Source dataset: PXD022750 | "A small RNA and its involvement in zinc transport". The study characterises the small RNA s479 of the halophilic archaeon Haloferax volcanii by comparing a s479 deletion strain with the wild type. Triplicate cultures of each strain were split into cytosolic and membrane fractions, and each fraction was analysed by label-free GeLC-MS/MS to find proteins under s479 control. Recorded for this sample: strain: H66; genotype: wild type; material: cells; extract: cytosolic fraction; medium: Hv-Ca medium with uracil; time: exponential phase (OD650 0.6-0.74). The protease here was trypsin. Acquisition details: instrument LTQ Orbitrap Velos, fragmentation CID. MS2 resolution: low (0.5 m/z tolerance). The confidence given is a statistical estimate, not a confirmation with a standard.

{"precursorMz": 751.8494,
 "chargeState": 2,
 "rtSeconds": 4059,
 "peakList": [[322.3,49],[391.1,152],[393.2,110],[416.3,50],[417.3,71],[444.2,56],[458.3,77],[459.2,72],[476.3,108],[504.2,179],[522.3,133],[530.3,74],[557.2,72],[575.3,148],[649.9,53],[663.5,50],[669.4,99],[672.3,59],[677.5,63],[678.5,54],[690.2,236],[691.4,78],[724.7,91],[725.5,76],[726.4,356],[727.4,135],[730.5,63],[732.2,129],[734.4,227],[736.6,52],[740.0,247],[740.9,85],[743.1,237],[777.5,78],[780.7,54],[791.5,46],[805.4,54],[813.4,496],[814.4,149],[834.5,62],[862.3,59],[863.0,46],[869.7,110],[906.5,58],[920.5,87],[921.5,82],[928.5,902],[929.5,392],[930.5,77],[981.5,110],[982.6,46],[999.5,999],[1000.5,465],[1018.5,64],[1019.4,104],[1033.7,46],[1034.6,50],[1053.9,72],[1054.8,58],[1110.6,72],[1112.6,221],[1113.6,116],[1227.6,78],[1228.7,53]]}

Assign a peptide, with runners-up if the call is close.
FGADLADSGFEAFR
Estimated probability: 0.99

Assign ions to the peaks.
322.3  y2
391.1  b4
393.2  y3
476.3  a5
504.2  b5
522.3  y4
557.2  b6-H2O
575.3  b6
649.9  y12++
669.4  y5
672.3  b7-H2O
690.2  b7
691.4  b7 isotope
726.4  y6
727.4  y6 isotope
743.1  precursor-H2O++
777.5  b8
813.4  y7
814.4  y7 isotope
834.5  b9
928.5  y8
929.5  y8 isotope
981.5  b10
982.6  b10 isotope
999.5  y9
1000.5  y9 isotope
1110.6  b11
1112.6  y10
1113.6  y10 isotope
1227.6  y11
1228.7  y11 isotope

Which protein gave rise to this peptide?
Beta-lactamase domain protein (JK351_02025, A0A8T5CU79), residues 110 to 123; it is shared, with other genes numbering 1.

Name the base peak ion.
The peak at m/z 999.5 is y9: the last 9 residues (ADSGFEAFR), charge 1+.